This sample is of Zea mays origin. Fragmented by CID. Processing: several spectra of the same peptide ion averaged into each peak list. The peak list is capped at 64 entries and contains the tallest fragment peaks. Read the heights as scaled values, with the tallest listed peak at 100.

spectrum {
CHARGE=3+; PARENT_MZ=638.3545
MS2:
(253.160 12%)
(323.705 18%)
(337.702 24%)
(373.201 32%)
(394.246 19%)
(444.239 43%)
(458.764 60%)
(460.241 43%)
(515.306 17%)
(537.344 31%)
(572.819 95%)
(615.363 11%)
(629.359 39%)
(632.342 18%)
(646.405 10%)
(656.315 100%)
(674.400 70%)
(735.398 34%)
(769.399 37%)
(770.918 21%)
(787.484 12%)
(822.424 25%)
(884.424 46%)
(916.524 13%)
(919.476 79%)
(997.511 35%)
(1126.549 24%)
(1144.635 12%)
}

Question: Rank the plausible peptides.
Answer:
1. LRPLGHLELDLPDAPEK | 99%

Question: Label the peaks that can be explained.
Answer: 253.160 is b2-NH3 | 337.702 is b6^2 | 373.201 is y3 | 394.246 is b7^2 | 444.239 is y4 | 458.764 is b8^2 | 515.306 is b9^2 | 537.344 is b5 | 572.819 is b10^2 | 629.359 is b11^2 | 632.342 is precursor-H2O^3 | 646.405 is a6 | 656.315 is y6 | 674.400 is b6 | 735.398 is b13^2 | 769.399 is y7 | 770.918 is b14^2 | 787.484 is b7 | 822.424 is y15^2 | 884.424 is y8 | 916.524 is b8 | 997.511 is y9 | 1126.549 is y10 | 1144.635 is b10

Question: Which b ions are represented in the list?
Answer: b5, b6, b7, b8, b9, b10, b11, b13 and b14.